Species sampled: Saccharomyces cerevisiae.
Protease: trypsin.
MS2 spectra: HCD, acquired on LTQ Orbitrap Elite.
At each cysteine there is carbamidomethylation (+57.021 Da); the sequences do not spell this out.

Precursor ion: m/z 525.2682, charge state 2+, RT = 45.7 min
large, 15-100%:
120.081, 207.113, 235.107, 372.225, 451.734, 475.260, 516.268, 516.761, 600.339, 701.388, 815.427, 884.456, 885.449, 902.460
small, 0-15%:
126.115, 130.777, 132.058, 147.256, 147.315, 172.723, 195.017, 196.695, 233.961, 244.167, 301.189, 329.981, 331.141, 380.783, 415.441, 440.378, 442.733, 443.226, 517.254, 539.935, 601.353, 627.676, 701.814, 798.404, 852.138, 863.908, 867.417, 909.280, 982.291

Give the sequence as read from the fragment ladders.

Given a precursor m/z of 525.2682 and a charge of 2+, the neutral mass equals 1048.522 Da.

y ladder as read from the C-terminus, with water plus a proton (19.018) as the base:
y2 244.167: +225.149 = a gap that could be K + P
y3 301.189: +57.022 = G
y4 372.225: +71.036 = A
y(n) 600.339: +228.114 = a gap that could be D + L/I, or E + V
y(n) 701.388: +101.049 = T
y(n) 815.427: +114.039 = N
y(n) 902.460: +87.033 = S
MH+ - last y ion: 147.07 = F

The steps fix FSNT<gap 228.114>AG<gap 225.149>, where a mass stands for residues that they leave open.

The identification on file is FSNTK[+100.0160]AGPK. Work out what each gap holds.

228.114: K[+100.0160], 228.111 by calculation
225.149: PK, 225.148 by calculation
The peptide's calculated mass is 1048.519 Da.

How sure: very strong, 99%
Peaks accounted for:
120.081 imm F
207.113 a2
235.107 b2
244.167 y2
301.189 y3
331.141 b3-H2O
372.225 y4
442.733 y8-H2O++
443.226 y8-NH3++
451.734 y8++
516.268 parent-H2O++
516.761 parent-NH3++
600.339 y5
701.388 y6
798.404 y7-NH3
815.427 y7
884.456 y8-H2O
902.460 y8